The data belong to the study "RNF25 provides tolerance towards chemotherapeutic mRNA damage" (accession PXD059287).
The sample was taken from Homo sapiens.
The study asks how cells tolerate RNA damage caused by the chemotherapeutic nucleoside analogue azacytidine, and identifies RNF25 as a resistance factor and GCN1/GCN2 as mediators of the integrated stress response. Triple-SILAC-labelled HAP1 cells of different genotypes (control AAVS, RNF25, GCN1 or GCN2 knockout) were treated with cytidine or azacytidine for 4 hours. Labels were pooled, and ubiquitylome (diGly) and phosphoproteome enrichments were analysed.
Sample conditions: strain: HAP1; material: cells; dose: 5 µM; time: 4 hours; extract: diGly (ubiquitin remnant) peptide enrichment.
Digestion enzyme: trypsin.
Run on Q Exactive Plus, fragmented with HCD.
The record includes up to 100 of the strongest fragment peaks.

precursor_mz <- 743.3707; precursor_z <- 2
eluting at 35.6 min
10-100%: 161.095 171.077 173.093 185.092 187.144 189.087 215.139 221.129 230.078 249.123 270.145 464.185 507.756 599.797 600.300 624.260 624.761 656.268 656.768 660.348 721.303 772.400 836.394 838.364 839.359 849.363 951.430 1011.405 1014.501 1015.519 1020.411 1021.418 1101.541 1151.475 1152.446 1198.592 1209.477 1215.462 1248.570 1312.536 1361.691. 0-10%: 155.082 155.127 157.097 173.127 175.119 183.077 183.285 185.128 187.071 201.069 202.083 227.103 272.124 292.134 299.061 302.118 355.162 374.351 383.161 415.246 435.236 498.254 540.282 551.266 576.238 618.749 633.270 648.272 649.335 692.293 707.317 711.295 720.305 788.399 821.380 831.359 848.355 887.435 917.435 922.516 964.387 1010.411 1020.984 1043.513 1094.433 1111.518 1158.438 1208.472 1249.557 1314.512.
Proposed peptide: TSVPSPEQPQPYR, probability 99%
Modified residues: none | Formula: C65H100N18O22 | Calculated mass: 1484.7260 Da | Precursor mass error: +0.6 ppm | Share of listed intensity explained: 26% | Cleavages seen: 8 of 12 | Organism: Homo sapiens | Order not fixed by the main ion series: T1-S2, P6-E7, P9-Q10, P11-Y12
Fragment assignments: 175.119 y1+, 435.236 y3+, 660.348 y5+, 788.399 y6+, 1014.501 y8+, 507.756 y8++, 1101.541 y9+, 551.266 y9++, 1198.592 y10+, 599.797 y10++, 649.335 y11++, 189.087 b2+, 171.077 b2-H2O+, 270.145 b3-H2O+, 355.162 internal PEQ, 600.300 y10++ isotope